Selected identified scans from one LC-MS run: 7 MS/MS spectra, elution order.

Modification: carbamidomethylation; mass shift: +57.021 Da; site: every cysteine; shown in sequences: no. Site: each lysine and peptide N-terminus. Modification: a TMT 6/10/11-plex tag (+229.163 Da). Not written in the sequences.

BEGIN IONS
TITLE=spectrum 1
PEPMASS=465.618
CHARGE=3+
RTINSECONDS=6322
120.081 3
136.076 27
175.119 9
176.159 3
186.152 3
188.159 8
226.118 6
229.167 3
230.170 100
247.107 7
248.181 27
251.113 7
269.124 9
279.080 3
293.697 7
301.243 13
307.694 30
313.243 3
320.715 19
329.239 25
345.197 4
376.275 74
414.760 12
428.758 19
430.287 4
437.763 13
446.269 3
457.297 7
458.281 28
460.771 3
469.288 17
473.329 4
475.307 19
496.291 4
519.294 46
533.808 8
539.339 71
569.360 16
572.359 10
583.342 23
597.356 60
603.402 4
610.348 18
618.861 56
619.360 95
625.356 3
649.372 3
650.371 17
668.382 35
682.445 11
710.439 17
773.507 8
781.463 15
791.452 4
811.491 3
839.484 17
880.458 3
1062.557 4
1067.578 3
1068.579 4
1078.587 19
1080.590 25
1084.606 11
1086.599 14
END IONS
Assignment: VERIEYK
ID confidence: high
Elemental formula: C58[13C]8H109N13[15N]2O17; Precursor neutral mass: 1393.832 Da
Ion assignments:
136.076: imm Y
230.170: intact tag
301.243: a(1)
307.694: b(3)^2
329.239: b(1)
376.275: y(1)
428.758: b(5)^2
430.287: a(2)
458.281: b(2)
460.771: y(5)-17^2
469.288: y(5)^2
533.808: y(6)^2
539.339: y(2)
597.356: b(3)-17
650.371: y(3)-18
668.382: y(3)
710.439: b(4)-17
781.463: y(4)
839.484: b(5)-17

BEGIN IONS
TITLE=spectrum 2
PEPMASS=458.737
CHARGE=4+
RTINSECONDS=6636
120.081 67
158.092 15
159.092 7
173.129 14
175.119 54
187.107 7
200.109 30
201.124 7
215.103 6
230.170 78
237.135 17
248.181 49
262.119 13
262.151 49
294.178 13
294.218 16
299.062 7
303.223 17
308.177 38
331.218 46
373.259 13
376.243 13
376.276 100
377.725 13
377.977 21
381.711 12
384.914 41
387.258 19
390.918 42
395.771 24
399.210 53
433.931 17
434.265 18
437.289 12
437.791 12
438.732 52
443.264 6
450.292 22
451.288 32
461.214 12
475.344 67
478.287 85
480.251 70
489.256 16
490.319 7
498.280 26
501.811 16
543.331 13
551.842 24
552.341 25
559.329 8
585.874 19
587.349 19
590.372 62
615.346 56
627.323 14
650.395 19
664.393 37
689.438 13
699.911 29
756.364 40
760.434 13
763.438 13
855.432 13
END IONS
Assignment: TFHFNTVEEVHSR
ID confidence: high
Elemental formula: C79[13C]4H123N22[15N]O24; Precursor neutral mass: 1830.919 Da
Ion assignments:
120.081: imm F
158.092: y(1)-17
173.129: int(TV-28)
175.119: y(1)
200.109: y(3)^2
201.124: int(TV)
230.170: intact tag
237.135: int(VH)
262.119: int(FN)
262.151: y(2)
303.223: a(1)
308.177: b(3)^2
331.218: b(1)
381.711: b(4)^2
399.210: y(3)
438.732: b(5)^2
450.292: a(2)
478.287: b(2)
480.251: b(6)-18^2
489.256: b(6)^2
498.280: y(4)
587.349: a(3)
615.346: b(3)
627.323: y(5)
756.364: y(6)
855.432: y(7)

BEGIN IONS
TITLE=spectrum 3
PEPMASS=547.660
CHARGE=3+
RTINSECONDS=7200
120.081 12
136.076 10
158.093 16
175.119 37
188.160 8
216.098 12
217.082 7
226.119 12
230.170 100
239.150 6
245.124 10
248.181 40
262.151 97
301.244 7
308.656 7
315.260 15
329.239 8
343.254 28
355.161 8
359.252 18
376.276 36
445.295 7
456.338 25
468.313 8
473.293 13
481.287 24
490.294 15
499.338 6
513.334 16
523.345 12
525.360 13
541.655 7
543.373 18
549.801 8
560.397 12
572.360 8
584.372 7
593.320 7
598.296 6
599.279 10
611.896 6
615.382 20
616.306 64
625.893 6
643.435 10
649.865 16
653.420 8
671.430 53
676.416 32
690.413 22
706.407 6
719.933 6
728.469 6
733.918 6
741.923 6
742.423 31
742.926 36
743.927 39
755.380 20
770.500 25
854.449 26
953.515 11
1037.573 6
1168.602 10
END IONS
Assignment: LLSQVVRPQESR
ID confidence: high
Elemental formula: C68[13C]4H126N21[15N]O21; Precursor neutral mass: 1639.958 Da
Ion assignments:
158.093: y(1)-17
175.119: y(1)
216.098: int(SQ)
217.082: int(ES)
226.119: int(PQ)
230.170: intact tag
245.124: y(2)-17
262.151: y(2)
308.656: y(5)^2
315.260: a(1)
343.254: b(1)
355.161: int(PQE)
456.338: b(2)
481.287: int(VRPQ)
513.334: b(7)^2
525.360: b(3)-18
541.655: p-18^3
543.373: b(3)
549.801: y(9)^2
593.320: y(10)^2
598.296: y(5)-18
599.279: y(5)-17
616.306: y(5)
625.893: b(9)^2
643.435: a(4)
649.865: y(11)^2
653.420: b(4)-18
671.430: b(4)
690.413: b(10)^2
755.380: y(6)-17
770.500: b(5)
854.449: y(7)-17
953.515: y(8)-17
1168.602: y(10)-17

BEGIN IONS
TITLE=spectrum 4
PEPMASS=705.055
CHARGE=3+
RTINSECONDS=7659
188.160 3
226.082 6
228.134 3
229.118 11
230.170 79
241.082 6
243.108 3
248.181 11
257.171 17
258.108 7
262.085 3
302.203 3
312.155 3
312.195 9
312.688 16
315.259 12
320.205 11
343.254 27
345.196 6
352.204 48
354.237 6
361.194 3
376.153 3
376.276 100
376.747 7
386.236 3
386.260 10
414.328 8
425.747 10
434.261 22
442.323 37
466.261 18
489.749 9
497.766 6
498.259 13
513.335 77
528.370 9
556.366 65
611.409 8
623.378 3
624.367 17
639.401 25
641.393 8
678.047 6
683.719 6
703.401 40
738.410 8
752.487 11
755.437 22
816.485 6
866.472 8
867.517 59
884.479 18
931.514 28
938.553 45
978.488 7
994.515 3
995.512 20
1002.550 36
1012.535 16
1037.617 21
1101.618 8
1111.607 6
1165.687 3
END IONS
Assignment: LVNM[+15.9949]LDAVQENQHK
ID confidence: high
Elemental formula: C85[13C]8H155N23[15N]2O28S; Precursor neutral mass: 2112.143 Da
Ion assignments:
228.134: int(VQ)
229.118: int(LD)
230.170: intact tag
243.108: int(NQ)
257.171: y(2)^2
258.108: int(QE)
262.085: int(NM[+15.9949])
312.688: y(3)-17^2
315.259: a(1)
343.254: b(1)
376.153: int(M[+15.9949]LD)
376.276: y(1)
414.328: a(2)
442.323: b(2)
497.766: y(6)-18^2
498.259: y(6)-17^2
513.335: y(2)
528.370: a(3)
556.366: b(3)
623.378: y(3)-18
624.367: y(3)-17
639.401: b(4)-64
641.393: y(3)
683.719: p-64^3
703.401: b(4)
738.410: y(4)-17
752.487: b(5)-64
755.437: y(4)
816.485: b(5)
866.472: y(5)-18
867.517: b(6)-64
884.479: y(5)
931.514: b(6)
938.553: b(7)-64
995.512: y(6)-17
1002.550: b(7)
1012.535: y(6)
1037.617: b(8)-64
1101.618: b(8)
1111.607: y(7)

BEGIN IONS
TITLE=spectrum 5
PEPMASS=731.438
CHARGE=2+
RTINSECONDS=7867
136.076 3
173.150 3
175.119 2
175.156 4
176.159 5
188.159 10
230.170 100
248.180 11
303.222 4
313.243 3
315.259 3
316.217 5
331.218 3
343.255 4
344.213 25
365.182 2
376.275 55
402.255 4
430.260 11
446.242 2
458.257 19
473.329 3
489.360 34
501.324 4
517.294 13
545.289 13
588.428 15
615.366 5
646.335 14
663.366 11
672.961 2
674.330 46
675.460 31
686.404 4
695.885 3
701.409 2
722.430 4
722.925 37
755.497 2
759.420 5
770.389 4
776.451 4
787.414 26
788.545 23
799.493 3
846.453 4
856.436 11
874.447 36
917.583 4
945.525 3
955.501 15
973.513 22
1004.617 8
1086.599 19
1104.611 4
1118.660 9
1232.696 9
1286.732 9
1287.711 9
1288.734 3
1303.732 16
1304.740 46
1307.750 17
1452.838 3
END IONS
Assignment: NNSELSVLK
ID confidence: high
Elemental formula: C58[13C]8H114N14[15N]2O20; Precursor neutral mass: 1460.861 Da
Ion assignments:
230.170: intact tag
316.217: a(1)
344.213: b(1)
376.275: y(1)
430.260: a(2)
458.257: b(2)
489.360: y(2)
517.294: a(3)
545.289: b(3)
588.428: y(3)
646.335: a(4)
674.330: b(4)
675.460: y(4)
722.430: p-18^2
722.925: p-17^2
759.420: a(5)
770.389: b(5)-17
787.414: b(5)
788.545: y(5)
846.453: a(6)
856.436: b(6)-18
874.447: b(6)
917.583: y(6)
945.525: a(7)
955.501: b(7)-18
973.513: b(7)
1004.617: y(7)
1086.599: b(8)
1118.660: y(8)

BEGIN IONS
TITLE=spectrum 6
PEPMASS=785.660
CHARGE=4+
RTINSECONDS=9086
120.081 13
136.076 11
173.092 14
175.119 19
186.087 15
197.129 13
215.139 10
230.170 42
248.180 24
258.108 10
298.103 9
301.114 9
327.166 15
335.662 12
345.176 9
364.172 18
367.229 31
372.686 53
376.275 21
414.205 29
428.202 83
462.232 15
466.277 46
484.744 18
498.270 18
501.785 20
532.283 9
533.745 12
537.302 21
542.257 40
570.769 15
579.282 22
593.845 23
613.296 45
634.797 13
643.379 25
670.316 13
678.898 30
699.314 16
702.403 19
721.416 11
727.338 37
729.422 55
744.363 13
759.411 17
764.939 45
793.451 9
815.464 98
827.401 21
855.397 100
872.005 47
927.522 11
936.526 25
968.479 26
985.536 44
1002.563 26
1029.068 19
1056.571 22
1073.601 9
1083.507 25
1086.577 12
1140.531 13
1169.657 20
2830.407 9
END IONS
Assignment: HMDGGQIDGQEITATAVLAPWPRPPPR
ID confidence: high
Elemental formula: C136[13C]4H220N39[15N]O40S; Precursor neutral mass: 3138.611 Da
Ion assignments:
173.092: int(TA)
175.119: y(1)
186.087: int(GQ)
197.129: int(IT-18)
215.139: int(IT)
230.170: intact tag
258.108: int(QE)
301.114: int(DGQ)
335.662: b(4)^2
345.176: int(TATA)
364.172: b(5)^2
367.229: b(1)
428.202: b(6)^2
466.277: y(4)
484.744: b(7)^2
498.270: b(2)
501.785: y(8)^2
533.745: b(8)-17^2
537.302: y(9)^2
542.257: b(8)^2
570.769: b(9)^2
593.845: y(10)^2
613.296: b(3)
634.797: b(10)^2
643.379: y(11)^2
670.316: b(4)
678.898: y(12)^2
699.314: b(11)^2
702.403: y(6)-17
727.338: b(5)
729.422: y(13)^2
764.939: y(14)^2
815.464: y(15)^2
827.401: a(6)
855.397: b(6)
872.005: y(16)^2
927.522: y(17)-18^2
936.526: y(17)^2
968.479: b(7)
985.536: y(8)-17
1002.563: y(8)
1029.068: y(19)^2
1056.571: y(9)-17
1073.601: y(9)
1083.507: b(8)
1086.577: y(20)^2
1140.531: b(9)
1169.657: y(10)-17

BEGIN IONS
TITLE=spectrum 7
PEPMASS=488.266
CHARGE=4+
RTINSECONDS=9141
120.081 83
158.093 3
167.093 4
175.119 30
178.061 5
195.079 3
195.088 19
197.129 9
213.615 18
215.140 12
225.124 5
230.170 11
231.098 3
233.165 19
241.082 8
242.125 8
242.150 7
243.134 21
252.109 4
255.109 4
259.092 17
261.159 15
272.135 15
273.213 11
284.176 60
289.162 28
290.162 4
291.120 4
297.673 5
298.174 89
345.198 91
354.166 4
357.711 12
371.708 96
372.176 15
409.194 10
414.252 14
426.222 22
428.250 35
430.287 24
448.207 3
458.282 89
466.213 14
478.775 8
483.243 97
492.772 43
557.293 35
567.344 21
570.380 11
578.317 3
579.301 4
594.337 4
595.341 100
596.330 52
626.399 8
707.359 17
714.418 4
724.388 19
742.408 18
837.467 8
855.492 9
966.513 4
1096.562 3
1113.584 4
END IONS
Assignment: DLHFLEELQLGHNR
ID confidence: high
Elemental formula: C84[13C]4H137N24[15N]O25; Precursor neutral mass: 1949.035 Da
Ion assignments:
120.081: imm F
158.093: y(1)-17
167.093: int(GH-28)
175.119: y(1)
195.088: int(GH)
213.615: y(3)^2
215.140: int(LE-28)
225.124: int(LE-18)
230.170: intact tag
231.098: int(EE-28)
233.165: int(FL-28)
241.082: int(EE-18)
242.125: y(4)^2
242.150: int(LQ)
243.134: int(LE)
252.109: int(HN)
259.092: int(EE)
261.159: int(FL)
272.135: y(2)-17
289.162: y(2)
298.174: b(3)^2
345.198: b(1)
354.166: int(LEE-18)
371.708: b(4)^2
372.176: int(LEE)
409.194: y(3)-17
426.222: y(3)
428.250: b(5)^2
430.287: a(2)
458.282: b(2)
466.213: y(4)-17
483.243: y(4)
492.772: b(6)^2
557.293: b(7)^2
567.344: a(3)
579.301: y(5)-17
595.341: b(3)
596.330: y(5)
707.359: y(6)-17
714.418: a(4)
724.388: y(6)
742.408: b(4)
837.467: y(7)
855.492: b(5)
966.513: y(8)
1113.584: b(7)

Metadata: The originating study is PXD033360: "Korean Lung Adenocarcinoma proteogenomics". The origin of the sample is Homo sapiens. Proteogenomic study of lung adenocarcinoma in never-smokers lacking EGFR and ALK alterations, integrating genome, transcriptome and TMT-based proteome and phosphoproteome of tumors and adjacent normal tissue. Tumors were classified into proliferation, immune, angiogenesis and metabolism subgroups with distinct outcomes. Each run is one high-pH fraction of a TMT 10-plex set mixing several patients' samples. Conditions of this sample: material: lung tissue; clinical group: never-smoker lung adenocarcinoma without EGFR or ALK alteration; extract: tryptic peptides, high-pH reversed-phase fraction, global proteome; fraction: 19. Proteolysis was carried out with trypsin. Instrument = Q Exactive; fragmentation = HCD.